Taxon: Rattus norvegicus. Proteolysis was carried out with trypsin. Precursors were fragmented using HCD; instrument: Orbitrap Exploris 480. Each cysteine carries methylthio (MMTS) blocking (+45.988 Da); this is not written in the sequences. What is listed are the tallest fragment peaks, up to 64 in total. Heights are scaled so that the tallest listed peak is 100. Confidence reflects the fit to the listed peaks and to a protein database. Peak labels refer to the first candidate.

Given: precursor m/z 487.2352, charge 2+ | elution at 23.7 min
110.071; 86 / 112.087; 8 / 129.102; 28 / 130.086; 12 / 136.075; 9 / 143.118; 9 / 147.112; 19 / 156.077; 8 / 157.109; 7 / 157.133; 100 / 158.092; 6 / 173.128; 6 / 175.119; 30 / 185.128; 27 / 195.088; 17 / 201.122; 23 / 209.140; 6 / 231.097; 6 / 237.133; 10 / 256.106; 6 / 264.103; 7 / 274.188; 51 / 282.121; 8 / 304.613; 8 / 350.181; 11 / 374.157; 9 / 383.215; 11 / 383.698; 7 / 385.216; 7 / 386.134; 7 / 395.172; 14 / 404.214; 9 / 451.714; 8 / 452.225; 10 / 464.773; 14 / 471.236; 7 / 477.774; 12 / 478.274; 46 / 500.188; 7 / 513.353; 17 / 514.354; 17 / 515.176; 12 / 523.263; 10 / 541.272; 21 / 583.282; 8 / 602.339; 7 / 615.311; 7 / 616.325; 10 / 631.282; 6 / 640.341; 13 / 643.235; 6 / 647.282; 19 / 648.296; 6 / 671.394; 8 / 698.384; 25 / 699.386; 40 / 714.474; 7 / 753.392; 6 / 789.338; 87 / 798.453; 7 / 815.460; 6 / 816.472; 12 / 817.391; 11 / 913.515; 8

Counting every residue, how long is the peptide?
9 residues long.

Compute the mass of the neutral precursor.
A neutral mass of 972.456 Da follows from (m/z − 1.00728) × 2.

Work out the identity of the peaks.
[(147.112, "y1 +K"), (404.214, "y4 +EGA"), (541.272, "y5 +H"), (640.341, "y6 +V"), (789.338, "y7 +C"), (395.172, "y7(2+)"), (451.714, "y8(2+) +I"), (185.128, "b2 +AI"), (129.102, "y1-18"), (130.086, "y1-17"), (201.122, "y2-17"), (523.263, "y5-18"), (157.133, "a2"), (209.140, "int VH-28"), (237.133, "int VH"), (386.134, "int CVH"), (515.176, "int CVHE"), (110.071, "immonium H")]

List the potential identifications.
AICVHEGAK (confidence 99%)